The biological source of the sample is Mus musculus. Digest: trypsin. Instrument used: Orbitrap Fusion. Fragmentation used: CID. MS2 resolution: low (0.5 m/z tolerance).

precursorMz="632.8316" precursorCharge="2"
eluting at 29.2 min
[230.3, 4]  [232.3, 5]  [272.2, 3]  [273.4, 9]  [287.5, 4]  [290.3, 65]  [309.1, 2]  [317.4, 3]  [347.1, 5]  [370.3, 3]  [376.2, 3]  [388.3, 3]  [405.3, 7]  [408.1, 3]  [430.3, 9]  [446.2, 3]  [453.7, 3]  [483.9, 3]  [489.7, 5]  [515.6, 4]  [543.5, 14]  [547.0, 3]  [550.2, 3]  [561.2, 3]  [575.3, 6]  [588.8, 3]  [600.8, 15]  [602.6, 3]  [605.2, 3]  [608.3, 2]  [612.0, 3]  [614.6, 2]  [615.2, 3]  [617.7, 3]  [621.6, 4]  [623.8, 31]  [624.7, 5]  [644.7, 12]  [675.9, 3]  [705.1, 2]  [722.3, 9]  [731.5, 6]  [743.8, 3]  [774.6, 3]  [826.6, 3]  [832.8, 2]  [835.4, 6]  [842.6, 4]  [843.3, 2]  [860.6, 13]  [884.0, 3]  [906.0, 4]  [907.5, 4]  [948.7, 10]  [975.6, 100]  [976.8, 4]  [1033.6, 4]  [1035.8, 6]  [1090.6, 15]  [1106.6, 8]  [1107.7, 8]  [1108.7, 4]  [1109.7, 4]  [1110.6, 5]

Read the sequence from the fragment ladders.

A precursor at m/z 632.8316 with charge 2+ means a neutral mass of 1263.649 Da.

y ions read from the C-terminal end; the starting point is water plus a proton (19.018):
y2 290.3: +271.3 = tentatively D + R, order unknown
y3 405.3: +115.0 = D
y? 722.3: +317.0 = tentatively M + W, order unknown
y? 835.4: +113.1 = L/I
y? 948.7: +113.3 = L/I
Whole peptide (MH+) minus the last y ion: 316.0 = S with the terminal +229.16

From the N-terminus, the b series, with one proton (1.007) as its origin:
b1 317.4: +316.4 = S with the terminal +229.16
b2 430.3: +112.9 = L/I
b3 543.5: +113.2 = L/I
b4 644.7: +101.2 = T
b5 731.5: +86.8 = S
b6 860.6: +129.1 = E
b7 975.6: +115.0 = D
b8 1090.6: +115.0 = D
Delta mass, final b ion to full peptide (MH+ minus water): 156.0 = R

Matched peptide: (tmt)-SLLTSEDDR. Calculated mass: 1263.651 Da. The masses do not tell L from I, so that choice is not read from the ladders.

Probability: 99%
Assignments:
y2 290.3
y3 405.3
y6 722.3
y7 835.4
y8 948.7
b1 317.4
b2 430.3
b3 543.5
b4 644.7
b5 731.5
b6 860.6
b7 975.6
b8 1090.6
y2-H2O 272.2
y2-NH3 273.4
y3-NH3 388.3
b6-H2O 842.6
a3 515.6
parent-H2O^2 623.8
b7 isotope 976.8